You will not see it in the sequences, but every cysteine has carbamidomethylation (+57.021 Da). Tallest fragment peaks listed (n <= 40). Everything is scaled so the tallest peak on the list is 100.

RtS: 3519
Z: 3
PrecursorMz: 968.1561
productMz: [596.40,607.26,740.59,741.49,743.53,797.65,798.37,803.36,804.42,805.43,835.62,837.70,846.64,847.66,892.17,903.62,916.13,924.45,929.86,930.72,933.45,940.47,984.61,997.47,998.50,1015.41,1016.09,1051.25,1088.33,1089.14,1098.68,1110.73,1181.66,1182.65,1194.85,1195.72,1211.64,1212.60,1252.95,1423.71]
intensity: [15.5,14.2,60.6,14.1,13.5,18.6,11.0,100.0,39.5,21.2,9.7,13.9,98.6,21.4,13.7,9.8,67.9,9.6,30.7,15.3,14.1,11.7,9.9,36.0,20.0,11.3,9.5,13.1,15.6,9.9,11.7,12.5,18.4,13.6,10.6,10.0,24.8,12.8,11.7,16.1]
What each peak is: 607.26 y6 | 803.36 y8 | 940.47 y9 | 997.47 y10 | 1181.66 y12 | 740.59 y16++ | 798.37 y17++ | 846.64 y18++ | 903.62 y19++ | 1088.33 y22++ | 1252.95 y25++ | 835.62 y25+++ | 892.17 y27+++ | 929.86 y28+++ | 984.61 b9 | 1211.64 b11 | 1423.71 b13 | 804.42 y8 iso1 | 998.50 y10 iso1 | 1182.65 y12 iso1
Shortlist:
* DLGIDVDKQLNPN[Deamidated]GGAIALGHPVGASGCR: 95%
Modified residues: deamidation on N13
Elemental formula: C122H200N38O42S
Mass error: +2.1 ppm
Matched intensity: 63%
Cleavages seen: 14 of 28
Order not shown by the fragments: G3-I4, D5-D7, K8-Q9, G14-I17, A18-L19, P22-V23, G24-R29

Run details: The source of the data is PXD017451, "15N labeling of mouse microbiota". Conditions of this sample: organism: Mus musculus gut microbiota; material: stool; treatment: 15N-labelled diet; mixture: labelled sample plus unlabelled day 0 reference. Digestion protease: trypsin. Data were collected with CID fragmentation on LTQ Orbitrap Elite. Expect fragment mass errors of up to 0.5 m/z.